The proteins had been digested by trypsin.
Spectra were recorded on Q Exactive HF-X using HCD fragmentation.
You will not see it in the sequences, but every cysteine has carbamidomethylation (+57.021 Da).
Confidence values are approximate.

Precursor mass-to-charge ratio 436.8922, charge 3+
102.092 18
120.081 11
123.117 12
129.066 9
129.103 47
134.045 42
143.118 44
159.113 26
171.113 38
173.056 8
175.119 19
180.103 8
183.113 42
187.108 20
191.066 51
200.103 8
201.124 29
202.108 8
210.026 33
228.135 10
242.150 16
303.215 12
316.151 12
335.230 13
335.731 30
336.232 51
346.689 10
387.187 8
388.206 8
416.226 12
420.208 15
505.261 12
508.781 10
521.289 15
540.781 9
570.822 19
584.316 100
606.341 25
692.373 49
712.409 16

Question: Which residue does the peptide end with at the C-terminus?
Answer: R = arginine.

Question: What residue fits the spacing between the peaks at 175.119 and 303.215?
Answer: Gap: 128.096 | Match: lysine (K) | Residue mass: 128.095

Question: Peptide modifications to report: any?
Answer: Yes. Present: oxidation on M6.

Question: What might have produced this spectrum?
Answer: EVAGLM[Oxidation]PYEKR
Confidence in the match: secure, 99%

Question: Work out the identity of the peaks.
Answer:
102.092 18 n/a
120.081 11 n/a
123.117 12 n/a
129.066 9 n/a
129.103 47 n/a
134.045 42 n/a
143.118 44 n/a
159.113 26 n/a
171.113 38 n/a
173.056 8 n/a
175.119 19 y1
180.103 8 n/a
183.113 42 n/a
187.108 20 n/a
191.066 51 n/a
200.103 8 n/a
201.124 29 a2
202.108 8 n/a
210.026 33 n/a
228.135 10 n/a
242.150 16 n/a
303.215 12 y2
316.151 12 n/a
335.230 13 n/a
335.731 30 n/a
336.232 51 n/a
346.689 10 y5 2+
387.187 8 n/a
388.206 8 n/a
416.226 12 n/a
420.208 15 y6 2+
505.261 12 y8 2+
508.781 10 y9-CH4SO 2+
521.289 15 n/a
540.781 9 y9 2+
570.822 19 n/a
584.316 100 n/a
606.341 25 n/a
692.373 49 y5
712.409 16 n/a

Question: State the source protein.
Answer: 60S ribosomal protein L36 (Esi_0200_0017, D7FQH6), residues 43 to 53.

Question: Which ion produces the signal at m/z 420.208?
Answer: At m/z 420.208 the ion is y6 2+, which denotes the last 6 residues (MPYEKR), charge 2+.